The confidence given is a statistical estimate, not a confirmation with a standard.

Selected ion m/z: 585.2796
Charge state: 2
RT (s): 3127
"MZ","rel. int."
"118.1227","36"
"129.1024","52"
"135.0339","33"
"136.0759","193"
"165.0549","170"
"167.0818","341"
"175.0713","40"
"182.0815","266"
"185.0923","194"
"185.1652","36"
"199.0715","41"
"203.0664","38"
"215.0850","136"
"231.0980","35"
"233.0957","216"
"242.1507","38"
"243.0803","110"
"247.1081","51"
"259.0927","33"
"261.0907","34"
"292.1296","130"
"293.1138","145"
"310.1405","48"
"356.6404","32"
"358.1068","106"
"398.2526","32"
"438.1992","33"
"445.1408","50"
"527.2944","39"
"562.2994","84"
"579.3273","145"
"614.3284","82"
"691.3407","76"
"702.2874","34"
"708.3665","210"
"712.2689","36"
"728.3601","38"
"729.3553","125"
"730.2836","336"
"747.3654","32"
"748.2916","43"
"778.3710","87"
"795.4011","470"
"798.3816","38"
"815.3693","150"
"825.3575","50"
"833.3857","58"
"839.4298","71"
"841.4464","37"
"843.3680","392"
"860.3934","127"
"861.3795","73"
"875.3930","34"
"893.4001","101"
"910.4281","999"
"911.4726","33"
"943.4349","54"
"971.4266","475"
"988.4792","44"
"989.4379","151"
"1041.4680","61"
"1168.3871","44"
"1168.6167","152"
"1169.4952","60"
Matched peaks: 136.0759 (Y immonium), 182.0815 (y1), 231.0980 (a2), 259.0927 (b2), 798.3816 (y7), 839.4298 (b8-18), 911.4726 (y8), 988.4792 (b9)
What it could be:
1) EELNSGKVMY (0.65)
2) anything else (0.35)
Precursor neutral mass: 1168.545 Da
Another precursor seems to contribute: EMDSERLQY [z=2] - 261.0907 (b2), 310.1405 (y2), 579.3273 (y4), 708.3665 (y5), 748.2916 (b6), 795.4011 (y6), 861.3795 (b7), 910.4281 (y7), 989.4379 (b8), 1041.4680 (y8)

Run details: Sample from Homo sapiens. Sample details: material: primary tumor tissue (colon); clinical group: colorectal signet ring cell carcinoma; extract: HLA class I peptides (W6/32 immunoprecipitation). Protease digestion: not performed. The instrument used was Orbitrap Ascend.